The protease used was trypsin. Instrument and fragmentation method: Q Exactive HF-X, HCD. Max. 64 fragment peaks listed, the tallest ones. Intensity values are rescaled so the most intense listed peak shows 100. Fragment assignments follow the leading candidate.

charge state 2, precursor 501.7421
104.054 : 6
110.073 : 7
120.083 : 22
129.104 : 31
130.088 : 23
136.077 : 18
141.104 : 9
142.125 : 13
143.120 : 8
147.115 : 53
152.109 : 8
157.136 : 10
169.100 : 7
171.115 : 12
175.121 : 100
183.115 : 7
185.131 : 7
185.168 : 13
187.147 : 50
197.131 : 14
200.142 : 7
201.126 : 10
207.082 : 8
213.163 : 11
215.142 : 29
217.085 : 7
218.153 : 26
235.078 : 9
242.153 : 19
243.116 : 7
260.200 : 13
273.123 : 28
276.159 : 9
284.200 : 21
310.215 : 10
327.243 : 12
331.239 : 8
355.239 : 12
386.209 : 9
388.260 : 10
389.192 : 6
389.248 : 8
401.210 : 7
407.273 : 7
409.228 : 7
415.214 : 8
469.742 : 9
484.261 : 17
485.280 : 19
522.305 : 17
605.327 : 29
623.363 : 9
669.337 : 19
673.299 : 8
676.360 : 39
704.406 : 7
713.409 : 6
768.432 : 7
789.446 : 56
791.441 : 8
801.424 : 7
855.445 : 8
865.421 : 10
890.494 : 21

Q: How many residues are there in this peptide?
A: 8 amino acid residues.

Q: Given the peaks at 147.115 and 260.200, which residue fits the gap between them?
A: The gap equals 113.085 and corresponds to leucine or isoleucine (L/I), which has a residue mass of 113.084.

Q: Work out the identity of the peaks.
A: y1 147.12 | y2 260.20 | y3 407.27 | y4 522.31 | y5 669.34 | y7 855.45 | b2 235.08 | y1-H2O 129.10 | y1-NH3 130.09 | y6-CH4SO 704.41 | y7-CH4SO 791.44 | a2 207.08 | prec-CH4SO++ 469.74 | imm(M) 104.05 | imm(F) 120.08

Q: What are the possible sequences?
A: M[Oxidation]SVM[Oxidation]DFIK (almost certain)
Another precursor seems to contribute: LTLASEIEK, 2+, precursor 502.29. Ions: b2 215.14 | y2 276.16 | y3 389.25 | y5 605.33 | y6 676.36 | y7 789.45 | y8 890.49